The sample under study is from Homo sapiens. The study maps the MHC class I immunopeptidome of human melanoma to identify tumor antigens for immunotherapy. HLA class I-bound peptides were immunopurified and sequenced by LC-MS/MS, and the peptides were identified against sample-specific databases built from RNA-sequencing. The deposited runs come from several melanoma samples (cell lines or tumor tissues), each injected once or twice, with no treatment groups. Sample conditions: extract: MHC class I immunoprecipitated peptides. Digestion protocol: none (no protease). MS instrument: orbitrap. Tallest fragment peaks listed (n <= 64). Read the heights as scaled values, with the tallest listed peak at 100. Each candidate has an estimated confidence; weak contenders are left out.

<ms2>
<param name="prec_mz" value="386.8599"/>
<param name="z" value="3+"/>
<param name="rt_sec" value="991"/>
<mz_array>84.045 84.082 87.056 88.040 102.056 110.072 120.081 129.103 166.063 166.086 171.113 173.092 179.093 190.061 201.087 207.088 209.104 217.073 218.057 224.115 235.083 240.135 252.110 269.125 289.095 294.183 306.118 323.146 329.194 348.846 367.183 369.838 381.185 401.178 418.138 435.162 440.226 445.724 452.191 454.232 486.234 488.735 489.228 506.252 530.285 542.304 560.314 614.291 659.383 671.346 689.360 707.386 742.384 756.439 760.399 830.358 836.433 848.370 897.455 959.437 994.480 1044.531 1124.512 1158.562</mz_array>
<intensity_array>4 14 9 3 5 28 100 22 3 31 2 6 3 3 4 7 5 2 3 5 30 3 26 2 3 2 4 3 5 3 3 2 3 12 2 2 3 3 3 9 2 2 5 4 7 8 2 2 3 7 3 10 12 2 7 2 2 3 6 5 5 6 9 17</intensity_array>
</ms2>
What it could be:
1. NHAEERQKF: firm
PTMs: none | Chemical formula: C49H75N17O16 | Precursor mass error: +0.1 ppm | Protein match: F-box/LRR-repeat protein 5 (FBXL5, Q9UKA1)
Ion assignments: y1 +F (166.09); y2 +K (294.18); y5 +ERQ (707.39); y6 +E (836.43); y7 2+ +A (454.23); y8 +H (1044.53); y8 3+ (348.85); b2 +NH (252.11); b3 +A (323.15); b4 +E (452.19); y5-H2O (689.36); y7-NH3 2+ (445.72); b2-NH3 (235.08); b3-NH3 (306.12); b4-NH3 (435.16); b7-NH3 (848.37); b8-NH3 2+ (488.74); a1 (87.06); a2 (224.12); p-NH3 3+ (381.19); int. AE-CO (173.09); int. AE (201.09); int. HA (209.10); int. AEER (486.23); int. ERQK (542.30); immonium E-H2O (84.05); immonium K-NH3 (84.08); immonium E (102.06); immonium H (110.07); immonium F (120.08)